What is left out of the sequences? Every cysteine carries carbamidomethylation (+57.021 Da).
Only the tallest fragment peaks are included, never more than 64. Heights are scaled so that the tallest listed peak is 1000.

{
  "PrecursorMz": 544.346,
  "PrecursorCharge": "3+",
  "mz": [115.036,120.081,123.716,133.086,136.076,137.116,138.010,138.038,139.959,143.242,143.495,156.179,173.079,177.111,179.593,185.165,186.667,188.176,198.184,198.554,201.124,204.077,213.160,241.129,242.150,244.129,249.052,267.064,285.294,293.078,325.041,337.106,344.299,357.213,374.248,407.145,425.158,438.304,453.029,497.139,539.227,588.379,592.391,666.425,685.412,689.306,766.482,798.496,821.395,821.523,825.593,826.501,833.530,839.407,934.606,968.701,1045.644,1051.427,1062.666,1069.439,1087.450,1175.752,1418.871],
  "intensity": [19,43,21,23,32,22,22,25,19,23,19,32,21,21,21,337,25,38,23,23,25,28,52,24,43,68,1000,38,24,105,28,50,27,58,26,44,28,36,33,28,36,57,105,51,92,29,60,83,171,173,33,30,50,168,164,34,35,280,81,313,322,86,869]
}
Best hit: VISGVLQLGNIVFK[Label:13C(6)15N(2)]K[Label:13C(6)15N(2)]
Confidence: 99%
Other candidates: -
Matched intensity: 37% | Bond coverage: 9 of 14 | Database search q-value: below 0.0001 | Source protein: Myosin-9 (MYH9, P35579) | Location: 342-356 | Species: Homo sapiens | Order not shown by the fragments: G9-V12, F13-K15
Marked peaks: [(438.304, "y3"), (821.523, "y7"), (934.606, "y8"), (1062.666, "y9"), (1175.752, "y10"), (588.379, "y10 2+"), (666.425, "y12 2+"), (1418.871, "y13"), (766.482, "y14 2+"), (213.160, "b2"), (357.213, "b4"), (137.116, "y1-H2O"), (1045.644, "y9-NH3"), (185.165, "a2"), (244.129, "internal SGV"), (120.081, "Imm-F")]

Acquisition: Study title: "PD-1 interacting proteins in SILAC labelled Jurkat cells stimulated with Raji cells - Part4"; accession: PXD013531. The sample was taken from Homo sapiens. Sample details: strain: Jurkat T cells with heavy-labelled Raji B cells; material: PD-1-OST affinity-purified complexes from cell lysate; extract: Strep-Tactin affinity purification. Digestion protease: trypsin. Instrument of acquisition: Orbitrap Fusion Lumos. The peak lists were processed by MaxQuant, which moves fragments of known charge to their 1+ m/z.